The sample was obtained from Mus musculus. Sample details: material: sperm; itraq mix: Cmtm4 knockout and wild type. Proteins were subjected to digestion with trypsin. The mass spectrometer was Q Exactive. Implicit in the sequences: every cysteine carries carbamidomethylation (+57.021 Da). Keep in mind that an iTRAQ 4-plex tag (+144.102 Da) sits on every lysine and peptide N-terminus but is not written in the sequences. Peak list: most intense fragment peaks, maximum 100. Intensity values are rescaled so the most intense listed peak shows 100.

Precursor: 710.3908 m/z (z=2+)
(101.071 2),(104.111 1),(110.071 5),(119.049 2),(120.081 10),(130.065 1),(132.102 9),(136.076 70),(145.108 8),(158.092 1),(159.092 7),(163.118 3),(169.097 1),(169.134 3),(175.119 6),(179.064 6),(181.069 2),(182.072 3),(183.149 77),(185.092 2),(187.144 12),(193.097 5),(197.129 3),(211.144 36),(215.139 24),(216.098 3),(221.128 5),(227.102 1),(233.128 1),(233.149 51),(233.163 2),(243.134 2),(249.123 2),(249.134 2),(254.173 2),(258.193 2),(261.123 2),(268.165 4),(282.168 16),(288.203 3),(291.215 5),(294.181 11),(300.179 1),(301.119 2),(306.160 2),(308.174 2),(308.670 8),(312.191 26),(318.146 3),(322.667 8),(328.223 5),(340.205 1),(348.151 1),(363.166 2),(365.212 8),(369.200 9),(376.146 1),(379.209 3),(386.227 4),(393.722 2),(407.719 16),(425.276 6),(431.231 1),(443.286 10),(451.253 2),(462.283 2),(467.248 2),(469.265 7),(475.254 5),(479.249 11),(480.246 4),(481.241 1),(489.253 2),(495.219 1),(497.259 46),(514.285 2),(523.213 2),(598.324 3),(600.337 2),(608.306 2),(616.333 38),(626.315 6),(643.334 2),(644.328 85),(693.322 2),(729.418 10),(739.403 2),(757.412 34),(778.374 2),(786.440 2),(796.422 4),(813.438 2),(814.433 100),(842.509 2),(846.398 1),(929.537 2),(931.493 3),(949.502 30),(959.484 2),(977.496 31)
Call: HSQFIGYPITL
Chance of being right: 99%
Lower-ranked matches: none close
PTMs: only the fixed ones; Chemical formula: C65[13C]3H102N15[15N]O17; Precursor mass error: -0.7 ppm; Matched intensity: 84%; Cleavages seen: 9 of 10; Precursor neutral mass: 1418.767 Da; Order not shown by the fragments: P8-I9
What each peak is: 101.07 Imm-Q, 110.07 Imm-H, 120.08 Imm-F, 132.10 y1, 136.08 Imm-Y, 145.11 whole tag, 183.15 int PI-28, 211.14 int PI, 215.14 y2-18, 216.10 int SQ, 233.13 int YP-28, 233.15 y2, 254.17 a1, 261.12 int YP, 282.17 b1, 294.18 int PIT-18, 312.19 int PIT, 318.15 int GYP, 328.22 y3-18, 363.17 int SQF, 369.20 b2, 379.21 b5^2, 407.72 b6^2, 425.28 y4-18, 431.23 int IGYP, 443.29 y4, 469.27 a3, 475.25 int YPIT, 479.25 b3-18, 480.25 b7-18^2, 481.24 int FIGY, 489.25 b7^2, 497.26 b3, 616.33 a4, 626.32 b4-18, 644.33 b4, 729.42 a5, 739.40 b5-18, 757.41 b5, 786.44 a6, 796.42 b6-18, 814.43 b6, 949.50 a7, 959.48 b7-18, 977.50 b7